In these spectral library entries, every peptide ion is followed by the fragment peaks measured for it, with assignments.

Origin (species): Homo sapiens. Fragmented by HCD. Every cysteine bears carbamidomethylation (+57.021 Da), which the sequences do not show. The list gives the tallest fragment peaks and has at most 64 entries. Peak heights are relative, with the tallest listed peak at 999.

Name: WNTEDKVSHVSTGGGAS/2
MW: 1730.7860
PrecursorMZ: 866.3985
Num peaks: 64
110.071 63 H immonium
129.066 83 internal GA
129.102 93
130.065 140
132.081 66
159.092 999 W immonium
170.060 177
175.120 69
186.087 62 internal GGA
188.104 89
198.088 78
214.097 272
215.115 80
216.098 124 y3-H2O
243.108 175 internal GGGA
244.130 65 internal DK
256.108 67
273.120 94 y4-H2O
284.103 495 b2-NH3
291.130 82 y4
301.129 338 b2
324.166 158 internal VSH
326.146 70
330.141 88 y5-H2O
344.157 115
348.151 129 y5
395.167 116
402.177 139 b3
407.202 68
413.177 143
431.187 165 y6-H2O
436.147 72
449.197 133 y6
536.229 150 y7
540.744 82 b9-NH3++
598.791 66 b10++
624.786 67
626.273 65
642.306 74 b11++
666.356 129
668.333 62
754.348 109 y9-H2O
772.356 183 y9
799.879 71
822.325 168
855.397 70 b7-H2O
859.392 269 y10
897.451 66
1010.487 71
1026.459 87
1069.504 74 a9
1080.488 79 b9-NH3
1086.549 93 y12
1097.502 135 b9
1168.564 83
1179.537 70 b10-NH3
1180.545 86 b10-NH3 isotope
1196.571 131 b10
1197.575 141 b10 isotope
1201.572 101 y13
1283.597 86 b11
1312.596 66 y14-H2O
1330.610 66 y14
1431.658 112 y15
Match confidence: 99%

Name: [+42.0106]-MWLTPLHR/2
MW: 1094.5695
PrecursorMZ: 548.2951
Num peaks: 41
110.066 27
110.072 295 H immonium
112.087 20 R-NH3 immonium
120.081 208
129.103 222
130.066 54
130.086 47
131.577 29
136.076 82
143.118 35
146.065 34 a1
147.113 60
159.080 64
159.092 999 W immonium
175.120 308 y1
187.087 236
191.117 39
200.140 43
213.124 56
215.140 53 internal LT
229.119 46
251.149 35 internal LH
272.175 195 internal WL-CO
284.171 66
286.103 37
300.172 63 internal WL
312.183 48
360.138 337 b2
360.945 45
453.258 66 y7-NH3++
454.977 53
473.222 61 b3
483.383 46
522.318 717 y4
579.333 160
623.366 721 y5
710.365 63
710.473 49
736.447 480 y6
769.485 58
922.526 93 y7
Match confidence: 99%

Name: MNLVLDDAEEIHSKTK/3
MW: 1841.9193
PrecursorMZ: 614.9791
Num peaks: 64
102.055 139 E immonium
104.053 325 M immonium
110.071 64 H immonium
120.080 68
129.102 209 y1-H2O
132.102 152
155.079 39
185.164 219 internal LV-CO
187.071 72 internal DA
200.139 65 internal NL-CO
201.069 112
201.086 64 internal AE
203.138 214
213.159 135 internal LV
218.096 59 a2
228.133 89 internal NL
229.063 75 b2-NH3
245.079 35
246.090 653 b2
248.160 56 y2
314.153 90
315.129 98
327.203 84 internal NLV
359.174 288 b3
413.221 223 y7-NH3++
458.236 55
461.228 35
463.291 105 y4
475.884 35
521.779 130 y9++
539.621 35
547.944 104
560.287 37
579.292 161 y10++
600.343 166 y5
609.310 38
611.883 36
627.800 72 y11-H2O++
630.309 46
636.804 397 y11++
684.355 136
693.347 999 y12++
713.432 57 y6
733.868 44 y13-H2O++
737.368 57
742.881 468 y13++
747.338 41
783.438 208
799.425 223 y14++
799.941 50
842.471 131 y7
856.443 151 y15++
856.930 44
897.480 105
971.512 146 y8
1026.518 394
1033.930 35
1042.554 90 y9
1043.538 46
1097.555 117
1157.574 92 y10
1272.598 248 y11
1385.688 157 y12
1480.822 34
Match confidence: 99%